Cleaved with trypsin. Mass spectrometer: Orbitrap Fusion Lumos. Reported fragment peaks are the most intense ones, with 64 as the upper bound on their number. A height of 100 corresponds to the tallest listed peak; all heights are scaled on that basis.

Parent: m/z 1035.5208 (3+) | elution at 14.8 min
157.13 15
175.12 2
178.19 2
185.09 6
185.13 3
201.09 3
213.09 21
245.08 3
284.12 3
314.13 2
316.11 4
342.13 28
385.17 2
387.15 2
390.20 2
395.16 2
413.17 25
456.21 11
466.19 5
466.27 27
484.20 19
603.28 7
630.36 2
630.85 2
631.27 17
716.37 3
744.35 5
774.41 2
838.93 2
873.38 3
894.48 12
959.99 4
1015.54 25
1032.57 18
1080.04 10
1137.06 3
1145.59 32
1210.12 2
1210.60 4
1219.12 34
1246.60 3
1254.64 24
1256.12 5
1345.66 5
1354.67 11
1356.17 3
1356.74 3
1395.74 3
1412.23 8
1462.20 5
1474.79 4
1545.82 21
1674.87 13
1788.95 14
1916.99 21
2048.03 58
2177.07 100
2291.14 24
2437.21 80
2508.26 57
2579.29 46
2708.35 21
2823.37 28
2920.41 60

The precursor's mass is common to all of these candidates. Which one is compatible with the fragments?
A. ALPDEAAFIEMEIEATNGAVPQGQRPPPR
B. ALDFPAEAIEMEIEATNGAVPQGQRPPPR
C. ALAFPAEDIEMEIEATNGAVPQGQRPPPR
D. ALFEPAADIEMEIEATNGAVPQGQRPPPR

ALPDEAAFIEMEIEATNGAVPQGQRPPPR (A).

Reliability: 99%
Fragment matches:
2177.07	y20
2437.21	y22
2920.41	y27
2048.03	y19
2508.26	y23
2579.29	y24
1219.12	y22 2+
1145.59	y21 2+
2823.37	y26
342.13	int. PDE
466.27	y4
413.17	int. PDEA
1015.54	y9-NH3
1254.64	y23 2+
213.09	int. PD
1545.82	y15
1916.99	y18
2708.35	y25
484.20	int. PDEAA
1032.57	y9
631.27	int. PDEAAF
157.13	a2
1674.87	y16
894.48	y17 2+
1354.67	y25 2+
1080.04	y20-H2O 2+
185.09	int. PD-CO
1345.66	y25-H2O 2+
1474.79	y14
316.11	int. DEA
1210.60	y22-NH3 2+
1137.06	y21-NH3 2+
185.13	b2
245.08	int. DE
201.09	int. EA
1356.74	y13-NH3
175.12	y1
387.15	int. DEAA
390.20	int. FIE
1210.12	y22-H2O 2+
630.36	y12 2+